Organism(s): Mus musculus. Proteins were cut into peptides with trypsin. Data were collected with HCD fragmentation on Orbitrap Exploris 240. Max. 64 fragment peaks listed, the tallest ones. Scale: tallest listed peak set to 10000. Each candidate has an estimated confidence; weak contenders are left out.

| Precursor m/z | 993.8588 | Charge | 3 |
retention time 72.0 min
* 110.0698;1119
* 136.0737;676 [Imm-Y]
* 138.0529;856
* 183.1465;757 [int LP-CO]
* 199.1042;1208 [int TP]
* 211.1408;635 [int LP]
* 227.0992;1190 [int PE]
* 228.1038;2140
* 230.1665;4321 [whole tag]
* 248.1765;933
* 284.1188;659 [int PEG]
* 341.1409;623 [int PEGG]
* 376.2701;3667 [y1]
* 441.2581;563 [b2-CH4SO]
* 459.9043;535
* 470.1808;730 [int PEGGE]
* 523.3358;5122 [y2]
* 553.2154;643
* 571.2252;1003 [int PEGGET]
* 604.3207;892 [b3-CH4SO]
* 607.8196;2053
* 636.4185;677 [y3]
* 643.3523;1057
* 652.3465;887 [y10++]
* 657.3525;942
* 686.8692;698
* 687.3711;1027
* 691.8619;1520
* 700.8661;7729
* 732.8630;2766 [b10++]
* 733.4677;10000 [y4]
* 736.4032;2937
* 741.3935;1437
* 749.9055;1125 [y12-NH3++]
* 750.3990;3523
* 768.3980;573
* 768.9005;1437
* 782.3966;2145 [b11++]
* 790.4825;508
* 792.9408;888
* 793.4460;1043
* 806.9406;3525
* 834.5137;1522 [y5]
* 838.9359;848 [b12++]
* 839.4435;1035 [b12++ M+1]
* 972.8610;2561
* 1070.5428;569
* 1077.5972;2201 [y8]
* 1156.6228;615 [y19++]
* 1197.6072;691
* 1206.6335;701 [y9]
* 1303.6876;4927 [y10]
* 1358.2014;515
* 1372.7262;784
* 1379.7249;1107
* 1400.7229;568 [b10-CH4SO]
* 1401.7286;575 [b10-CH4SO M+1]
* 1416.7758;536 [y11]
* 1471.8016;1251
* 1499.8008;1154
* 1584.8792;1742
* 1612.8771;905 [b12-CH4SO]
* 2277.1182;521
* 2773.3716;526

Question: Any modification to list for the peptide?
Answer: Yes. To be listed: a TMT 6/10/11-plex tag on the N-terminus, oxidation on M1 and a TMT 6/10/11-plex tag on K22.

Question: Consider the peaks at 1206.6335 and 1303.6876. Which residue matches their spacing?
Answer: The match is proline (P): gap 97.0541, residue mass 97.0528.

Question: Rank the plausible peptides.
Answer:
  (tmt)-M(ox)QYPRQTQVSVLPEGGETPLFK(tmt) | very high, 99%

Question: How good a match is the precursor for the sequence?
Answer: The mass error is -13.3 ppm, as the calculated m/z is 993.8720.

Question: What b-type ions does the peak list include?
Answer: b10, b11 and b12.

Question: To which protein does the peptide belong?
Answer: Gelsolin (Gsn, P13020), residues 367 to 388.